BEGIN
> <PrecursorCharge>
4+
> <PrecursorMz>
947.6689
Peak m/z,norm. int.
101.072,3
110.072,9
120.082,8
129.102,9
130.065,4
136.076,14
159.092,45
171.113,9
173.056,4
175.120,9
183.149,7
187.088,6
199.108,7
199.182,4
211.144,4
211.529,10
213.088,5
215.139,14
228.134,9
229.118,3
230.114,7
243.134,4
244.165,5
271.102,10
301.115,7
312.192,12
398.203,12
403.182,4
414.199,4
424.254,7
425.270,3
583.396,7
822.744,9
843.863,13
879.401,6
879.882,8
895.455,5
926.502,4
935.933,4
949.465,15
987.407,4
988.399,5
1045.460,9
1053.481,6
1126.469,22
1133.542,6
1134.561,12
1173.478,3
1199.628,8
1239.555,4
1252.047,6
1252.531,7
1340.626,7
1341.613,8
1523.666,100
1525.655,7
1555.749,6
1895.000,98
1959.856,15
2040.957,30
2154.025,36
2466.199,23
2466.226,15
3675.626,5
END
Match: EIWEDGEQWIGDQLETTAYPN[Deamidated]GKPDLSEGEQHD (probable)
Mods: deamidation on N21
Calculated mass: 3786.6445 Da
Protein's organism: Bacillus subtilis
Neutral mass: 3786.646 Da
Order taken from the database: E1-I2, W3-Q8, I10-E15, P20-K23, P24-Q31, H32-D33
Matched peaks:
mz,ion
271.102,y2
1126.469,y10
1523.666,y14
843.863,y15 2+
879.401,y16 2+
1959.856,y18
243.134,b2
987.407,b8
1173.478,b9
215.139,a2
301.115,int GDQ
398.203,int PN[Deamidated]GK
403.182,int ETTA
414.199,int IGDQ
101.072,Imm-Q
110.072,Imm-H
136.076,Imm-Y
159.092,Imm-W

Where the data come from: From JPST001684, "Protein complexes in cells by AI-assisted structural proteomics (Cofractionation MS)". Organism(s): Bacillus subtilis subsp. subtilis str. 168. The enzyme used for digestion was trypsin. Acquisition instrument: Q Exactive.